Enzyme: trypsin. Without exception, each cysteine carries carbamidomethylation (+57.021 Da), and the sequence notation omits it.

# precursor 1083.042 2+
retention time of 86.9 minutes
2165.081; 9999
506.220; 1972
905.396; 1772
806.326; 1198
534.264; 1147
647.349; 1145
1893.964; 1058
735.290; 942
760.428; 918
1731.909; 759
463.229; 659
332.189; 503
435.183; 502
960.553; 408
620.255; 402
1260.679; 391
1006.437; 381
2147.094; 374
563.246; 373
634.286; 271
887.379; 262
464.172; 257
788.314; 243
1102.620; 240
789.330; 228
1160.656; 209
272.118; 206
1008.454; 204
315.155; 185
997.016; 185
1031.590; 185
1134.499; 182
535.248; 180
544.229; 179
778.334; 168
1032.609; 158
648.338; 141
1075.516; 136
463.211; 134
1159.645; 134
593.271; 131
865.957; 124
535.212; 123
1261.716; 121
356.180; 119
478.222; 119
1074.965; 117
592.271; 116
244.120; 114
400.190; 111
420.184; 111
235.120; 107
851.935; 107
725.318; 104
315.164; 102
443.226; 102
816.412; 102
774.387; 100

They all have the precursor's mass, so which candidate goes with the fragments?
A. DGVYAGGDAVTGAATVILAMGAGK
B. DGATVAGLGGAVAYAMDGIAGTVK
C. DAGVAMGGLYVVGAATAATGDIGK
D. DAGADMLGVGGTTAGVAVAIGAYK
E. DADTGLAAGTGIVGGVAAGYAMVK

DGVYAGGDAVTGAATVILAMGAGK, option A. Matched b and y ions stand at 21 for A, 3 for B, 0 for C, 1 for D and 0 for E.

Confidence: 0.99
What each peak is:
2165.081 → prec
506.220 → b_5
905.396 → b_10
806.326 → b_9
534.264 → y_6
647.349 → y_7
1893.964 → y_21
735.290 → b_8
760.428 → y_8
463.229 → y_5
332.189 → y_4
435.183 → b_4
960.553 → y_10
620.255 → b_7
1260.679 → y_14
1006.437 → b_11
563.246 → b_6
887.379 → b_10-H2O
788.314 → b_9-H2O
1102.620 → y_12
272.118 → b_3
997.016 → y_22++
1031.590 → y_11
1134.499 → b_13
535.248 → a_6
778.334 → a_9
1159.645 → y_13
865.957 → y_20++
592.271 → a_7
315.164 → y_4-NH3